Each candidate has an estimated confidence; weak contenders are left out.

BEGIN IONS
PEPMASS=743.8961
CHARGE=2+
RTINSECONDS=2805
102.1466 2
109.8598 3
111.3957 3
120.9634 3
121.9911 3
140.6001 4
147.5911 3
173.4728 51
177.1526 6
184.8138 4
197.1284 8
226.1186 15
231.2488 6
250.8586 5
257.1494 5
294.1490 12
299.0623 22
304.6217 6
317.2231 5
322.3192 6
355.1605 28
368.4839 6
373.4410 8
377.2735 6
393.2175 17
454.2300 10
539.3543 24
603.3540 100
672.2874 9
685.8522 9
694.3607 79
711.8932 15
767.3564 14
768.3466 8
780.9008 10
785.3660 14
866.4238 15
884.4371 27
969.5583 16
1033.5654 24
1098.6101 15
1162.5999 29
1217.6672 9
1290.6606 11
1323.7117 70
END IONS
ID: VPQESETIPLVM(+15.99)K
Chance of being right: 0.99
Close rivals: nothing close
PTMs: oxidation on M12; Molecular formula: C65H111N15O22S; Calculated monoisotopic mass: 1485.7749 Da; Precursor mass error: +1.9 ppm; Explained intensity: 72%; Bond coverage: 7 of 12; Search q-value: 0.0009; Order not shown by the fragments: S5-I8, P9-L10, M12-K13
Fragment ions:
| m/z | ion |
|---|---|
| 197.1284 | b2 |
| 226.1186 | internal PQ |
| 294.1490 | y2 |
| 355.1605 | internal PQE |
| 393.2175 | y3 |
| 454.2300 | b4 |
| 539.3543 | y5-64 |
| 603.3540 | y5 |
| 672.2874 | internal PQESET |
| 685.8522 | y12-17^2 |
| 694.3607 | y12^2 |
| 711.8932 | precursor-64^2 |
| 866.4238 | b8-18 |
| 884.4371 | b8 |
| 969.5583 | y9-64 |
| 1033.5654 | y9 |
| 1098.6101 | y10-64 |
| 1162.5999 | y10 |
| 1290.6606 | y11 |
| 1323.7117 | y12-64 |

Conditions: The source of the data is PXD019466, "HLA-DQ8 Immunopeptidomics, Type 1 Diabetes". Sample species: Homo sapiens. Sample details: material: B lymphoblastoid cells (EBV-transformed), HLA-DQ8 immunopurified peptides; extract: anti-HLA-DQ immunoaffinity, acid elution. The analysis was done without digesting the sample with a protease. Spectra from Orbitrap Fusion.